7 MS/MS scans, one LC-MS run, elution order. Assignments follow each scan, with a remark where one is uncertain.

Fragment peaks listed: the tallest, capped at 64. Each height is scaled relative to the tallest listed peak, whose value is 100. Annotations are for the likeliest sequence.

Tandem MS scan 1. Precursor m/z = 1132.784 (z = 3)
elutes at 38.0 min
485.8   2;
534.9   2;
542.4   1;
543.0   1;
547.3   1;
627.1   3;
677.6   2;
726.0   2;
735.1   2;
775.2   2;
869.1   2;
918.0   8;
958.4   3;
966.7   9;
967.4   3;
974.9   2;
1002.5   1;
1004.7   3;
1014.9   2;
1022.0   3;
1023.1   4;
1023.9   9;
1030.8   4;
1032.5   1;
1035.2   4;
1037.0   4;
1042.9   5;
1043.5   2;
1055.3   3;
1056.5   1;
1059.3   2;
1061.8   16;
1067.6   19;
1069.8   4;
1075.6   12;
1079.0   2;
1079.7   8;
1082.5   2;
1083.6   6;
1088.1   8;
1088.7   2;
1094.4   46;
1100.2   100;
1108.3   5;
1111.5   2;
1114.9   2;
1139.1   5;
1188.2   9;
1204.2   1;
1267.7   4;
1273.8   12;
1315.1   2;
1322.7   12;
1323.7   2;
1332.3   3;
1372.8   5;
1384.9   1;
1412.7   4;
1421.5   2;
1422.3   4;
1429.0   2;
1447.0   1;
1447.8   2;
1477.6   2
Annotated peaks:
534.9: y8²⁺
966.7: y16²⁺
1088.1: y18²⁺
1188.2: y20²⁺
1322.7: y23²⁺
1075.6: y29³⁺
485.8: y8-H3PO4²⁺
1083.6: y9-H3PO4
918.0: y16-H3PO4²⁺
974.9: y17-H3PO4²⁺
1079.0: y18-H2O²⁺
1139.1: y20-H3PO4²⁺
1372.8: y25-H3PO4²⁺
1412.7: y25-H2O²⁺
1023.9: y17²⁺ or b21-H3PO4²⁺
1273.8: y23-H3PO4²⁺ or y22²⁺
1100.2: p-H3PO4³⁺
Top hit: GDGGST(ph)PTPGDSLQNPDTAS(ph)EALS(ph)EPESQRR
Confidence: 25%
Also possible: GDGGS(ph)TPTPGDSLQNPDTAS(ph)EALS(ph)EPESQRR [20%]; GDGGST(ph)PTPGDSLQNPDTAS(ph)EALSEPES(ph)QRR [15%]; GDGGS(ph)TPTPGDSLQNPDTAS(ph)EALSEPES(ph)QRR [10%]

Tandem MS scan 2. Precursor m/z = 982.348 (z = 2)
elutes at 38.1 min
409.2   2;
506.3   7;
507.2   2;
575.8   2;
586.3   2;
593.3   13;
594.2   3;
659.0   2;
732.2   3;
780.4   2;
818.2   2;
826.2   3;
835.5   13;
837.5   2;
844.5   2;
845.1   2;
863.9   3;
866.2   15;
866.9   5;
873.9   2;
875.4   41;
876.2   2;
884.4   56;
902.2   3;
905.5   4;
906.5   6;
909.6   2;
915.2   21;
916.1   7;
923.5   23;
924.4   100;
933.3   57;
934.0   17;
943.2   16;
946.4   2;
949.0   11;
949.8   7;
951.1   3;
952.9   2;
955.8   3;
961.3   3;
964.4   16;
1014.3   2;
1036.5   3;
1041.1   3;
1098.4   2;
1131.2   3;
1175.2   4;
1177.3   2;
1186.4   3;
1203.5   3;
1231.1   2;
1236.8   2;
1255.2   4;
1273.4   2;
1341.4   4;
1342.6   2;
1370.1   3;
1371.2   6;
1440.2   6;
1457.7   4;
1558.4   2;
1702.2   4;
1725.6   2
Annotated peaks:
506.3: y4
593.3: y5
866.2: y8
923.5: y9
1036.5: y10
1203.5: y11
1558.4: y14
1725.6: y15
1041.1: b8
1371.2: b12
905.5: y9-H2O
906.5: y9-NH3
1186.4: y11-NH3
943.2: b8-H3PO4
1273.4: b12-H3PO4
933.3: p-H3PO4²⁺
Top hit: THS(ph)TSS(ph)S(ph)IGSGESPFSR
Confidence: 45%
Also possible: T(ph)HSTSS(ph)S(ph)IGSGESPFSR [10%]; THS(ph)TS(ph)SS(ph)IGSGESPFSR [10%]; THST(ph)SS(ph)S(ph)IGSGESPFSR [5%]

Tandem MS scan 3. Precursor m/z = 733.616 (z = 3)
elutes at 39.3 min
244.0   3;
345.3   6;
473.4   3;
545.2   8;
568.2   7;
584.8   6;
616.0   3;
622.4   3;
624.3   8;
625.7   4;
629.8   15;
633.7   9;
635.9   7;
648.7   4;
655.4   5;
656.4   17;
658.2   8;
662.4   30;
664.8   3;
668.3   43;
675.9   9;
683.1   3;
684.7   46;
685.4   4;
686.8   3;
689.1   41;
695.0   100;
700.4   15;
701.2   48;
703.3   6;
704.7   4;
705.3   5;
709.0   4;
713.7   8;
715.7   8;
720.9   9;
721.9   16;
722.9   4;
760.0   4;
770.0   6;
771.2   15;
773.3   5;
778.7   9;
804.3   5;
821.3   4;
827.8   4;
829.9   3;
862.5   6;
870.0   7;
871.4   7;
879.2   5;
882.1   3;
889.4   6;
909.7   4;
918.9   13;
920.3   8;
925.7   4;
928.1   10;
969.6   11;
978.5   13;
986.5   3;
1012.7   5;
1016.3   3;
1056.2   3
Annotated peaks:
244.0: y2
345.3: y3
545.2: y5
658.2: y6
773.3: y7
713.7: b11²⁺
827.8: b13²⁺
871.4: b14²⁺
928.1: b15²⁺
978.5: b16²⁺
804.3: y14-H3PO4²⁺
473.4: b8-H3PO4²⁺
664.8: b11-H3PO4²⁺
778.7: b13-H3PO4²⁺
918.9: b15-H2O²⁺
969.6: b16-H2O²⁺
771.2: b12²⁺ or b6-H2O
701.2: p-H3PO4³⁺
Top hit: SYSRQS(ph)S(ph)SS(ph)DTDLSLTPK
Confidence: 10%
Also possible: S(ph)YSRQSS(ph)SS(ph)DTDLSLTPK [5%]; SYS(ph)RQSS(ph)SS(ph)DTDLSLTPK [5%]; SYSRQS(ph)S(ph)S(ph)SDTDLSLTPK [5%]

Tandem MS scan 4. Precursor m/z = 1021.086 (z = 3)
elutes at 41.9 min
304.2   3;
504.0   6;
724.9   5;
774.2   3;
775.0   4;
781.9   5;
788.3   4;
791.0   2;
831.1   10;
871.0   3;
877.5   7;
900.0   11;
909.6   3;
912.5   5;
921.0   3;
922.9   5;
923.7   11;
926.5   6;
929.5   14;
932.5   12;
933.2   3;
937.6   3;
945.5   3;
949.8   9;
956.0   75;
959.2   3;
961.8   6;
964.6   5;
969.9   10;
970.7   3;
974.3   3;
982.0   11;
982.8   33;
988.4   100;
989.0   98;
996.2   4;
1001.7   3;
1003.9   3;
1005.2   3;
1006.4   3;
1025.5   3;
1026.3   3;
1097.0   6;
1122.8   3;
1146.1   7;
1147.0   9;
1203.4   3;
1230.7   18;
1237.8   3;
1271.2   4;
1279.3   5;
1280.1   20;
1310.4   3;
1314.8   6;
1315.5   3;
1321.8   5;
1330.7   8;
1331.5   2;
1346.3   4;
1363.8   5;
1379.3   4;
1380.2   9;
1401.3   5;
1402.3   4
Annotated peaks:
304.2: y2
956.0: y8
949.8: y15²⁺
1146.1: y18²⁺
1363.8: y23²⁺
724.9: b13²⁺
831.1: b15²⁺
912.5: b16²⁺
969.9: b17²⁺
1025.5: y9-H3PO4
1097.0: y18-H3PO4²⁺
932.5: y24-H3PO4³⁺
781.9: b15-H3PO4²⁺
921.0: b17-H3PO4²⁺
1237.8: b22-H3PO4²⁺
1330.7: b24-H3PO4²⁺
1230.7: y21-H3PO4²⁺ or y20²⁺
988.4: p-H3PO4³⁺
Top hit: APS(ph)PAPAVS(ph)PKREVLYDS(ph)EGLS(ph)ADER
Confidence: 90%
Chemical formula: C118H193N33O54P4
Taxon: Mus musculus

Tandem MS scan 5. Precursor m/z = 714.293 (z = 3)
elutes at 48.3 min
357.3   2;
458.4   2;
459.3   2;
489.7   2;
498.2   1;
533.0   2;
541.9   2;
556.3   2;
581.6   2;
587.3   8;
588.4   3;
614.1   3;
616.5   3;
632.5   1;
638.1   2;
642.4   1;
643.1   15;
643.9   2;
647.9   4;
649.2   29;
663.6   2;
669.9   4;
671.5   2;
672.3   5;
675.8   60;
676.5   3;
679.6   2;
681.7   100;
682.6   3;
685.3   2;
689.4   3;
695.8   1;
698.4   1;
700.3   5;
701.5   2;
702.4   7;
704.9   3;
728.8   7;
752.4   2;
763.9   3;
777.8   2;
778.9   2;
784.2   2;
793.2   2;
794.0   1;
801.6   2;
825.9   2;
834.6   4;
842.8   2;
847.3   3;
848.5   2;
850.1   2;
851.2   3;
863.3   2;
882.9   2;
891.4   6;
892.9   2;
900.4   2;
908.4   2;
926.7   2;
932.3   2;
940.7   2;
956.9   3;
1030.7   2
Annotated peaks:
458.4: y4
587.3: y5
700.3: y6
863.3: y7
647.9: y10²⁺
956.9: y15²⁺
847.3: b7
777.8: b12²⁺
649.2: y11-H3PO4²⁺
672.3: b11-H3PO4²⁺
728.8: b12-H3PO4²⁺
681.7: p-H3PO4³⁺
588.4: y5 13C
701.5: y6 13C
Top hit: LDNVS(ph)HTPS(ph)S(ph)YIETLPK
Confidence: 30%
Also possible: LDNVS(ph)HT(ph)PSS(ph)YIETLPK [30%]; LDNVSHT(ph)PS(ph)S(ph)YIETLPK [20%]; LDNVS(ph)HT(ph)PS(ph)SYIETLPK [10%]
Taxon: Mus musculus

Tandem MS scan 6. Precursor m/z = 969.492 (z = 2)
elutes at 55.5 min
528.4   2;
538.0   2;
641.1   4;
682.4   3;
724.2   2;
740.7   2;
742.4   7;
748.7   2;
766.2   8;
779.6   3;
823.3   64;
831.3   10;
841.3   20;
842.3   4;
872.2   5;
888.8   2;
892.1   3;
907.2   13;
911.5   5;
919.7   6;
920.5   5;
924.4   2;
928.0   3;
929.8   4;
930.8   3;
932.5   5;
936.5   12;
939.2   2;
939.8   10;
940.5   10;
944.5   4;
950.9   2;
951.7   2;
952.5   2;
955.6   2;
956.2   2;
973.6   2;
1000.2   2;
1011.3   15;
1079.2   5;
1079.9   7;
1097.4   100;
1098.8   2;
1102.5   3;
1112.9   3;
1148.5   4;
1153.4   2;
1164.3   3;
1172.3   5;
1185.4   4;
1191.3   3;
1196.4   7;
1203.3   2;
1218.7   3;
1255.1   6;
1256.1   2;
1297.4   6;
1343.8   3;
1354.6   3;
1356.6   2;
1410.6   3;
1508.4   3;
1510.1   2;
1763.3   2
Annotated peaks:
766.2: y6
1000.2: y8
1097.4: y9
1196.4: y10
1297.4: y11
1410.6: y12
641.1: b6
742.4: b7
841.3: b8
1172.3: b11
1079.2: y9-H2O
724.2: b7-H2O
823.3: b8-H2O
842.3: b8 13C
Top hit: (carb)-VQSAVITVPAYFNDSQR
Confidence: 85%
Chemical formula: C85H132N24O28
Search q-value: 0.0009

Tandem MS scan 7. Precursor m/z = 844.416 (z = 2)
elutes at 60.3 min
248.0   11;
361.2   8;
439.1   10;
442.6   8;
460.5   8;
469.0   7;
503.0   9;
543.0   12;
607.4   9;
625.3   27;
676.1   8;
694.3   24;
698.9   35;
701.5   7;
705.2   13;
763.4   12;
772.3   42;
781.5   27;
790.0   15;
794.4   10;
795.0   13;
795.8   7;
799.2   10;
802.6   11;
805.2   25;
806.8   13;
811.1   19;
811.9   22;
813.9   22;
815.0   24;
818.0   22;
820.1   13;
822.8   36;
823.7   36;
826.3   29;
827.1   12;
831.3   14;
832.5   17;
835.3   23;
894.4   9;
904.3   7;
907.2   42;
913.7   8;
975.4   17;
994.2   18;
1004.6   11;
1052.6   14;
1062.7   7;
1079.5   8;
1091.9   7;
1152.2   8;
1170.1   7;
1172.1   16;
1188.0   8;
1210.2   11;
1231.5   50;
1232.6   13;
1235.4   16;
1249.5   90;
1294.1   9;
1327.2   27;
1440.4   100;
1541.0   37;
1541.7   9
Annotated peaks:
248.0: y2
361.2: y3
694.3: y6
894.4: y8
1152.2: y10
1249.5: y11
625.3: y11²⁺
698.9: y12²⁺
772.3: y13²⁺
439.1: b3
907.2: b7
994.2: b8
1327.2: b11
1440.4: b12
1541.7: b13
676.1: y6-H2O
1210.2: b10-H2O
835.3: p-H2O²⁺
Top hit: (carb)-TFFPEEISSM(ox)VLTK
Confidence: 90%
Chemical formula: C76H118N16O25S
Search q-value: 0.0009

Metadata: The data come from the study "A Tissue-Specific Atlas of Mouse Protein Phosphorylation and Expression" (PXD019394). The biological source of the sample is Mus musculus. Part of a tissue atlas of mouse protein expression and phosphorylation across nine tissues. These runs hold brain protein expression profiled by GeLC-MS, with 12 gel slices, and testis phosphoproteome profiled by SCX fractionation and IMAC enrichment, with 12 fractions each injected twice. Recorded for this sample: run type: fraction series; material: testis; extract: phosphopeptides, SCX-IMAC enrichment; fraction: 2. Digestion was done with trypsin. MS2 spectra: CID, acquired on LTQ Orbitrap. Fragment tolerance: 0.5 m/z.